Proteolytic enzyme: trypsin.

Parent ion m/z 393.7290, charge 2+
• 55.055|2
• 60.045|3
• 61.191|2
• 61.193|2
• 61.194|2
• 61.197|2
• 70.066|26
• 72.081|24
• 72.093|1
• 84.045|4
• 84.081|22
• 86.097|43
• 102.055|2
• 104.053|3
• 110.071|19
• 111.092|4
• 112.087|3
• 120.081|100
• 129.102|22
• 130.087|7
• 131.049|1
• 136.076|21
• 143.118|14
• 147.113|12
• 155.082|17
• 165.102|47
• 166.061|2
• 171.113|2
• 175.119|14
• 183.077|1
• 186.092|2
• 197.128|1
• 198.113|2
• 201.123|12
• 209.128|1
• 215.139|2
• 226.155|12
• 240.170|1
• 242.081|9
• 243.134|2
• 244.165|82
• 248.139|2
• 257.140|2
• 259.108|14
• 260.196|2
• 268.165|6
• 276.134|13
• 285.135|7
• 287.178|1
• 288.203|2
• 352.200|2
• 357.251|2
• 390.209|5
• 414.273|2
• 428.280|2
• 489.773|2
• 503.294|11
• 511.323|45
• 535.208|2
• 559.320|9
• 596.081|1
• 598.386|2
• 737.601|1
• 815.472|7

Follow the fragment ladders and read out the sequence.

The precursor at m/z 393.7290, charge 2+, has a neutral mass of 785.443 Da.

y series, read from the C-terminus, beginning at water plus a proton (19.018):
y1 147.113: +128.095 = K
y2 244.165: +97.052 = P
y3 357.251: +113.086 = L/I
y4 414.273: +57.022 = G
y5 511.323: +97.050 = P
Step from the last y ion to MH+: 275.13 = a gap that may be F + Q, or K + M(+15.99) (this step gives no order)

These steps get as far as <275.13>PGLPK, leaving the gaps open. Mass does not tell L from I, so L stands for either.

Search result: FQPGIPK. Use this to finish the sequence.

Gap 275.13 -> FQ (275.127)
Calculated mass 785.444 Da; observed 785.443 Da.

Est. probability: 99%
What each peak is:
- 120.08: immonium F
- 244.17: y_2
- 511.32: y_5
- 86.10: immonium L/I
- 70.07: immonium P
- 84.08: immonium K-NH3
- 129.10: y_1-H2O
- 155.08: PG internal
- 143.12: GI-CO internal
- 259.11: b_2-NH3
- 276.13: b_2
- 226.16: y_2-H2O
- 147.11: y_1
- 130.09: y_1-NH3
- 268.17: PGI internal
- 84.05: immonium Q-NH3
- 414.27: y_4
- 171.11: GI internal
- 248.14: a_2
- 357.25: y_3